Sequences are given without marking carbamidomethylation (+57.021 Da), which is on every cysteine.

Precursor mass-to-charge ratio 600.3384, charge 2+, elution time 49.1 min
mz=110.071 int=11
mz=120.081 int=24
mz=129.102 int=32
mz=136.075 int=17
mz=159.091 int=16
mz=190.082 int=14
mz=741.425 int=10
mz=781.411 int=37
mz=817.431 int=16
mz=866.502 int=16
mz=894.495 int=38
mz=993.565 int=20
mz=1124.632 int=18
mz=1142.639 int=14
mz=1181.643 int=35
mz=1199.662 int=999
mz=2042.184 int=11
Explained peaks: 190.08 is y2+ +NG, 817.43 is y8+, 741.43 is b6+, 1124.63 is b10+, 781.41 is b7-NH3+, 894.50 is b8-NH3+, 993.57 is b9-NH3+, 1199.66 is precursor+
Peptide matches:
  [Acetyl]-ALRAMRGIVNG (prob. 90%)
Elemental formula: C50H90N18O14S
Share of listed intensity explained: 87%
Bonds covered: 4 of 10
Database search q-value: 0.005
Measured neutral mass: 1198.662 Da

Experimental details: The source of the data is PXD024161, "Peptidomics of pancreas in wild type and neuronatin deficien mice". Species: Mus musculus. Recorded for this sample: material: pancreas; extract: peptides, guanidine HCl extraction and solid phase extraction, reduced and alkylated. No enzymatic digestion preceded the measurement of these peptides. Instrument | Q Exactive.